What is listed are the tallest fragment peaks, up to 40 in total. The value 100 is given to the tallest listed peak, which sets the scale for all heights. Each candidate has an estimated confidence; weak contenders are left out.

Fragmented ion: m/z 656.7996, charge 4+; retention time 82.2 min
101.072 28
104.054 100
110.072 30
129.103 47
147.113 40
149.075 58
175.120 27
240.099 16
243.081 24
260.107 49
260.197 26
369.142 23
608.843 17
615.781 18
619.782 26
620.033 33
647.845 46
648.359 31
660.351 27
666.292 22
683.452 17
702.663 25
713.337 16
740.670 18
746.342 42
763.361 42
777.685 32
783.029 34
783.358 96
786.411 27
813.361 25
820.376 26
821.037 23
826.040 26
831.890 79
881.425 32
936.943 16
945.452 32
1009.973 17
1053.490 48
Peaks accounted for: 175.12 (y1+) | 763.36 (y12++) | 831.89 (y13++) | 881.43 (y14++) | 945.45 (y15++) | 1009.97 (y16++) | 1053.49 (y17++) | 702.66 (y17+++) | 746.34 (y18+++) | 260.11 (b2+) | 936.94 (y15-NH3++) | 243.08 (b2-NH3+) | 101.07 (imm. Q) | 104.05 (imm. M) | 110.07 (imm. H)
Interpretation: MQQMSEQVHTLREEKEC(cam)SMSR (90%)
Mods: carbamidomethylation on C17
Calculated mass: 2623.1611 Da
Explained intensity: 43%
Protein's organism: Homo sapiens
Order not fixed by the main ion series: M1-Q2, T10-S20

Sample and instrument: Sample from Homo sapiens. The protein sample was treated with trypsin for digestion. Peptides were fragmented with HCD.